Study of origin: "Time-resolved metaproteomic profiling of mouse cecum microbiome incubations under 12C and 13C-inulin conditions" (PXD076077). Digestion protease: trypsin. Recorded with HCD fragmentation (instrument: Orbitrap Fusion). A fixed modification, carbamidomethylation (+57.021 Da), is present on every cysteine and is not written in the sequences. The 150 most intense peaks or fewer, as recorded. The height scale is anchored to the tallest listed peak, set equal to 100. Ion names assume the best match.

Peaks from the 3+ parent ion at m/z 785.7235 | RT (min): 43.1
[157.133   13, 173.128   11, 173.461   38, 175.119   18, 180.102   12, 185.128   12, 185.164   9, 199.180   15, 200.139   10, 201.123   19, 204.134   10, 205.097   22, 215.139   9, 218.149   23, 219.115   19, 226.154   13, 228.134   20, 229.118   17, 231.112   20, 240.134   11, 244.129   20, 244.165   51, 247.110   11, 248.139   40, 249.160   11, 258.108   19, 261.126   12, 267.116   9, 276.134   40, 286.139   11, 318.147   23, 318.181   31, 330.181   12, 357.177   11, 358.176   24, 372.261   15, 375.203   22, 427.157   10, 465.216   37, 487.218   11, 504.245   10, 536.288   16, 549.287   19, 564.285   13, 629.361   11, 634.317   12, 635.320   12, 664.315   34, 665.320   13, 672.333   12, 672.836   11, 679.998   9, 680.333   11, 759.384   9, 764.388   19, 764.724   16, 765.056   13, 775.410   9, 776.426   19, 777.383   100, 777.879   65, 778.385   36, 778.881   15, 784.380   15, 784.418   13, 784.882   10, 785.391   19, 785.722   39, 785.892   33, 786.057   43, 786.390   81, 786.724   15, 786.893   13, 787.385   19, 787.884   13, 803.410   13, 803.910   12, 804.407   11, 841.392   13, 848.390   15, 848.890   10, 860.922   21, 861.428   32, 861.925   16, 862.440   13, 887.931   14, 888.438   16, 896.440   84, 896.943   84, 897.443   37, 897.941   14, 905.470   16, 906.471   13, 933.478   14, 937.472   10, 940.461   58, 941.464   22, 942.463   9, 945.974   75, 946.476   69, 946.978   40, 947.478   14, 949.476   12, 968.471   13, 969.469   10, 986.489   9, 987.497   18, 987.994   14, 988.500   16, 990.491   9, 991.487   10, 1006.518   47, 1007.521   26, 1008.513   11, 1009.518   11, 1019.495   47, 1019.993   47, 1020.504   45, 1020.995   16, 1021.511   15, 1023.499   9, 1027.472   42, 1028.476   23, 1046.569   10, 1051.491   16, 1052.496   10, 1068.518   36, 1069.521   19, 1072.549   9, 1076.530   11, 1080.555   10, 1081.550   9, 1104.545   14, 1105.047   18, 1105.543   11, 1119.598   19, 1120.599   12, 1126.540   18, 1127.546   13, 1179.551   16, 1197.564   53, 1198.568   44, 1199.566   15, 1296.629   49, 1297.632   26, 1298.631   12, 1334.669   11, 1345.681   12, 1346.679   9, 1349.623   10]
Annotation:
- y2+ +PK, 244.165
- y3+ +K, 372.261
- y5+ +QE, 629.361
- y6+ +F, 776.426
- y7+ +E, 905.470
- y8+ +T, 1006.518
- y9+ +I, 1119.598
- y13++, 803.410
- y14++ +D, 860.922
- y15++ +A, 896.440
- y16++ +V, 945.974
- y17++ +M[+15.9949], 1019.495
- y17+++, 679.998
- y19++ +GL, 1104.545
- b2+ +FG, 205.097
- b3+ +L, 318.181
- b4+ +M[+15.9949], 465.216
- b5+ +V, 564.285
- y2-H2O+, 226.154
- y15-NH3++, 887.931
- y17-CH4SO++, 987.497
- y19-CH4SO++, 1072.549
- a5+, 536.288
- prec-CH4SO+++, 764.388
- prec+++, 785.722
- internal-VAD, 286.139
- internal-GLM[+15.9949], 318.147
- y17+++ iso1, 680.333
- prec-CH4SO+++ iso1, 764.724
- prec-CH4SO+++ iso2, 765.056
- prec+++ iso1, 786.057
- prec+++ iso2, 786.390
- prec+++ iso3, 786.724
- y13++ iso1, 803.910
- y13++ iso2, 804.407
- y14++ iso1, 861.428
- y14++ iso2, 861.925
- y15-NH3++ iso1, 888.438
- y15++ iso1, 896.943
- y15++ iso2, 897.443
- y15++ iso3, 897.941
- y7+ iso1, 906.471
- y16++ iso1, 946.476
- y16++ iso2, 946.978
- y16++ iso3, 947.478
- y17-CH4SO++ iso1, 987.994
- y17-CH4SO++ iso2, 988.500
- y8+ iso1, 1007.521
- y17++ iso1, 1019.993
- y19++ iso1, 1105.047
- y19++ iso2, 1105.543
- y9+ iso1, 1120.599
Match: FGLM[+15.9949]VADENDKITEFQEKPK [99%]
PTMs: oxidation on M4
Molecular formula: C104H163N25O35S
Theoretical neutral mass: 2354.1464 Da
Share of listed intensity explained: 43%
Bond coverage: 14 of 19
Neutral mass: 2354.149 Da